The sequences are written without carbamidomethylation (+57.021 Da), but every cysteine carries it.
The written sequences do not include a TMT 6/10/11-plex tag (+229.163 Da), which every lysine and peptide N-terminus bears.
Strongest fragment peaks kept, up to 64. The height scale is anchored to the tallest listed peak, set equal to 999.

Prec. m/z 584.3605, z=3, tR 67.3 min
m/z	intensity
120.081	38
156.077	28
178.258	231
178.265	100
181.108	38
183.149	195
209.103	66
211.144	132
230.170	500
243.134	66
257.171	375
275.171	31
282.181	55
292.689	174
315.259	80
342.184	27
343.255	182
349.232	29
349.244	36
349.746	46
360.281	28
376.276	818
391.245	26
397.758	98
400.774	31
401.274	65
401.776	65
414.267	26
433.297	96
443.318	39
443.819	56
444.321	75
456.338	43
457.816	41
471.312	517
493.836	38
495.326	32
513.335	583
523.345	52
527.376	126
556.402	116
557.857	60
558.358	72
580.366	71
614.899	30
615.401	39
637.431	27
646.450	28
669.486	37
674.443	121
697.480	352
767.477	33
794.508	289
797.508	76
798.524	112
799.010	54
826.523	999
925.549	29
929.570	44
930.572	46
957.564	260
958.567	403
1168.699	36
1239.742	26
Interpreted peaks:
376.276 → y1+
513.335 → y2+
257.171 → y2++
292.689 → y3++
349.232 → y4++
794.508 → y5+
397.758 → y5++
925.549 → y6+
343.255 → b1+
471.312 → b2+
697.480 → b4+
826.523 → b5+
957.564 → b6+
495.326 → y2-H2O+
315.259 → a1+
443.318 → a2+
556.402 → a3+
669.486 → a4+
798.524 → a5+
929.570 → a6+
181.108 → int AH-CO
183.149 → int PL-CO
209.103 → int AH
211.144 → int PL
243.134 → int LE
282.181 → int PLA
342.184 → int MPL
230.170 → cleaved tag
930.572 → a6+ M+1
Peptide candidates:
1. LQILEMPLAHK [0.99]
Modifications: only the fixed ones
Molecular formula: C75[13C]8H141N17[15N]2O19S
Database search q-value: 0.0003
Observed mass: 1750.060 Da

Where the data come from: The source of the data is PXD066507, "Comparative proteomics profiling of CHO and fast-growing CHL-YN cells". This sample is of Cricetulus griseus origin. Conditions of this sample: tmt channels: CHO-K1-IgG cells, CHL-YN-IgG cells, lung tissue (triplicates); fraction: 23. Enzymatic digestion was performed using trypsin. Recorded with HCD fragmentation (instrument: Orbitrap Fusion Lumos).